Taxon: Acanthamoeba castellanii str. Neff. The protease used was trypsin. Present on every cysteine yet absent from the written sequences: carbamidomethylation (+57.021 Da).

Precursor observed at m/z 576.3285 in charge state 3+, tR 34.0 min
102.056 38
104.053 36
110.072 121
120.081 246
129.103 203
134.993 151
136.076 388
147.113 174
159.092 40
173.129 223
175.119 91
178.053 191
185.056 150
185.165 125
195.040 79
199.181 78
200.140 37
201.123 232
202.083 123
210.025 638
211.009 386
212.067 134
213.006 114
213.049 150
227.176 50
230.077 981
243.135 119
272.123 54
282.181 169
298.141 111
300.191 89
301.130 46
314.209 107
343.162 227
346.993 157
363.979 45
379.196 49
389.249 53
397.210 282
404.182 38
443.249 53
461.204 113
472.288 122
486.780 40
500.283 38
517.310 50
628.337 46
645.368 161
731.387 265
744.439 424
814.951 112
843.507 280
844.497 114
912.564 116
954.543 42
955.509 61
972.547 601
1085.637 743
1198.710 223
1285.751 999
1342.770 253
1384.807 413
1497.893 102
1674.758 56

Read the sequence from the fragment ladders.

The precursor appears at m/z 576.3285 with charge 3+; its neutral mass is 1725.964 Da.

y fragments, read from the C-terminus, starting with one water and one proton (19.018):
y1 147.113: +128.095 = K
y3 389.249: +242.136 = a gap consistent with E + L/I, or K + N
y4 517.310: +128.061 = Q
y5 645.368: +128.058 = Q
y6 744.439: +99.071 = V
y7 843.507: +99.068 = V
y8 972.547: +129.040 = E
y9 1085.637: +113.090 = L/I
y10 1198.710: +113.073 = L/I
y11 1285.751: +87.041 = S
y12 1384.807: +99.056 = V
y13 1497.893: +113.086 = L/I
Final y -> MH+: 229.08 = a gap consistent with D + N

Here is the b series, read from the N-terminus and starting from a proton (1.007):
b2 230.077: +229.070 = a gap consistent with D + N
b3 343.162: +113.085 = L/I

These singly charged ions give only part of the sequence: [229.070 Da]LVSLLEVVQQ[242.136 Da]K. L = Leu or Ile.

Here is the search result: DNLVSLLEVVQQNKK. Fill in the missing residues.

229.070 Da is DN, whose residues add up to 229.070.
242.136 Da is NK, whose residues add up to 242.138.
Whole peptide: calculated 1725.962 Da, measured 1725.964.

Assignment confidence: 0.99
Fragment assignments: 147.113 y(1) +K, 389.249 y(3) +NK, 517.310 y(4) +Q, 645.368 y(5) +Q, 744.439 y(6) +V, 843.507 y(7) +V, 972.547 y(8) +E, 486.780 y(8)(2+), 1085.637 y(9) +L, 1198.710 y(10) +L, 1285.751 y(11) +S, 1384.807 y(12) +V, 1497.893 y(13) +L, 230.077 b(2) +DN, 343.162 b(3) +L, 129.103 y(1)-H2O, 500.283 y(4)-NH3, 628.337 y(5)-NH3, 954.543 y(8)-H2O, 955.509 y(8)-NH3, 212.067 b(2)-H2O, 213.049 b(2)-NH3, 202.083 a(2), 173.129 internal SL-CO, 199.181 internal LL-CO, 201.123 internal SL, 227.176 internal LL, 243.135 internal LE, 282.181 internal LVS-H2O, 300.191 internal LVS, 314.209 internal SLL, 443.249 internal SLLE, 102.056 imm. E